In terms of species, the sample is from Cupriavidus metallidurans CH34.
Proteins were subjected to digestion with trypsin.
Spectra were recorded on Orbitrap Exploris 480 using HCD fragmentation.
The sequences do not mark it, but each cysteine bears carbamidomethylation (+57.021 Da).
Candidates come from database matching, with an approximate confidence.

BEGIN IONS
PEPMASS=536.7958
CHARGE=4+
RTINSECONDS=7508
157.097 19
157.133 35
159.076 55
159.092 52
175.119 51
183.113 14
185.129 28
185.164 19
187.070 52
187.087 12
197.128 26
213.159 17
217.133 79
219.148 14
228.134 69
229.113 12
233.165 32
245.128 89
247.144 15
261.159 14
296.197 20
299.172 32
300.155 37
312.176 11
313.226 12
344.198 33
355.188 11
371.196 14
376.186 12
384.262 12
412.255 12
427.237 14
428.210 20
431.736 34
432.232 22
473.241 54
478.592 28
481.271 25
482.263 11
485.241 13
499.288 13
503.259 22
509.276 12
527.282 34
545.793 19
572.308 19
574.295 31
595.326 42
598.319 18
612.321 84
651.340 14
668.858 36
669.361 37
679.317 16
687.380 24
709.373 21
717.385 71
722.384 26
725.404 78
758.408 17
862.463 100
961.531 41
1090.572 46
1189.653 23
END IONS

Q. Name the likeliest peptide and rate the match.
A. DALAGVAIPFVEVHLSNVHR (confidence 0.99)

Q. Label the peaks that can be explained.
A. 175.119 = y1, 312.176 = y2, 612.321 = y5, 725.404 = y6, 862.463 = y7, 431.736 = y7²⁺, 961.531 = y8, 481.271 = y8²⁺, 1090.572 = y9, 545.793 = y9²⁺, 595.326 = y10²⁺, 668.858 = y11²⁺, 717.385 = y12²⁺, 478.592 = y12³⁺, 187.070 = b2, 300.155 = b3, 371.196 = b4, 428.210 = b5, 527.282 = b6, 598.319 = b7, 509.276 = b6-H2O, 159.076 = a2, 499.288 = a6, 157.097 = int. GV, 157.133 = int. AL-CO, 185.129 = int. AL, 217.133 = int. PF-CO, 219.148 = int. FV-CO, 228.134 = int. AGV, 245.128 = int. PF, 247.144 = int. FV, 299.172 = int. AGVA, 344.198 = int. PFV, 376.186 = int. FVE, 473.241 = int. PFVE, 572.308 = int. PFVEV, 669.361 = y11²⁺+i

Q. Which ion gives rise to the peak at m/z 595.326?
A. What appears at m/z 595.326 is y10²⁺, namely the last 10 residues (VEVHLSNVHR), charge 2+.

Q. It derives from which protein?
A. 3-dehydroquinate dehydratase (aroQ, Q1LIU1), residues 100 to 119.

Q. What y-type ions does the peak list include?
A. y1, y2, y5, y6, y7, y8, y9, y10, y11 and y12.

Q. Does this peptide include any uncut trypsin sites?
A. No, none.